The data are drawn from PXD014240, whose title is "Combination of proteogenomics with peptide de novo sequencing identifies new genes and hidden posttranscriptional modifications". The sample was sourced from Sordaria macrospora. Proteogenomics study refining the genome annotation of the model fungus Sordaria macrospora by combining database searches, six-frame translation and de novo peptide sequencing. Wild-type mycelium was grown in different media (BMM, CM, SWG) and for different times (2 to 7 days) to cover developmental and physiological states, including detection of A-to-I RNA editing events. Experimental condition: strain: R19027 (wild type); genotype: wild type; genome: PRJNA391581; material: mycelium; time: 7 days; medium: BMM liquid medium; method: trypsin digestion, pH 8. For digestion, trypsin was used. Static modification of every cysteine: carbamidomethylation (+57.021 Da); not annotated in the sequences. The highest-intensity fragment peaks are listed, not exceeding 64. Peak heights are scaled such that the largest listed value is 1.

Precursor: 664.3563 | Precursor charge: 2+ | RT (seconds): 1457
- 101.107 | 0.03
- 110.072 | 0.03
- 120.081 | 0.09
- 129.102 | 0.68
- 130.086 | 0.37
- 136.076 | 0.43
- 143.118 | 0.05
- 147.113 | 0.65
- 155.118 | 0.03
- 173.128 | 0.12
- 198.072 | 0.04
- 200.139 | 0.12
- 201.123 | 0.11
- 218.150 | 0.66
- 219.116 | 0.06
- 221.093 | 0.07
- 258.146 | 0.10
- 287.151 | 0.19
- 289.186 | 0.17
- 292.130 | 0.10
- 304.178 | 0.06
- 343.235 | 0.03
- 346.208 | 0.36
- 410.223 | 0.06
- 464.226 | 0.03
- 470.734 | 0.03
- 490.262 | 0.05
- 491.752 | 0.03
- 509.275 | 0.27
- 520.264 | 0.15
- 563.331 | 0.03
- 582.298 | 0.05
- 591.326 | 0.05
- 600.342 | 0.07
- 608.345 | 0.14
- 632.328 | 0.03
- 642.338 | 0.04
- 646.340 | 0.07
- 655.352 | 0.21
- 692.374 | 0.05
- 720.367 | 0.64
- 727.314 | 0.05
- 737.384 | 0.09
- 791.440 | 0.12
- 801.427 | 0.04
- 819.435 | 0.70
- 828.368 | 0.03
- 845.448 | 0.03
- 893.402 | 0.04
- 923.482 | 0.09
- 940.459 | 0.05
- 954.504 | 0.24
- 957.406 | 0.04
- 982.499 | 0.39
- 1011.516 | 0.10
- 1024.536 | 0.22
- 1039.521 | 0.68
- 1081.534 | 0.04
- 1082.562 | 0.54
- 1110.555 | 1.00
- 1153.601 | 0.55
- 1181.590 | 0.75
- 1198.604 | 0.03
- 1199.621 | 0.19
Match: FRTSVEVYGAAK
Assignment confidence: 99%
Molecular formula: C60H94N16O18
Error: +3.6 ppm
Bonds covered: 9 of 11
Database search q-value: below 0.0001
Protein: BTB domain-containing protein (SMACR_07310, A0A8S8ZHR1)
Organism: Sordaria macrospora
Order not fixed by the main ion series: F1-R2, S4-V5
Fragment annotation: {"imm K": 101.107, "imm F": 120.081, "y1-H2O": 129.102, "y1-NH3": 130.086, "imm Y": 136.076, "y1": 147.113, "y2-H2O": 200.139, "y2-NH3": 201.123, "y2": 218.150, "int(YG)": 221.093, "b2-NH3": 287.151, "y3": 289.186, "int(YGA)": 292.130, "b2": 304.178, "y4": 346.208, "b7 2+": 410.223, "b8 2+": 491.752, "y5": 509.275, "b9 2+": 520.264, "a5": 563.331, "b11-H2O 2+": 582.298, "b5": 591.326, "y6": 608.345, "parent-H2O 2+": 655.352, "a6": 692.374, "b6": 720.367, "y7": 737.384, "a7": 791.440, "b7-H2O": 801.427, "b7": 819.435, "y9": 923.482, "a8": 954.504, "b8": 982.499, "y10": 1024.536, "b9": 1039.521, "a10": 1082.562, "b10": 1110.555, "a11": 1153.601, "b11": 1181.590}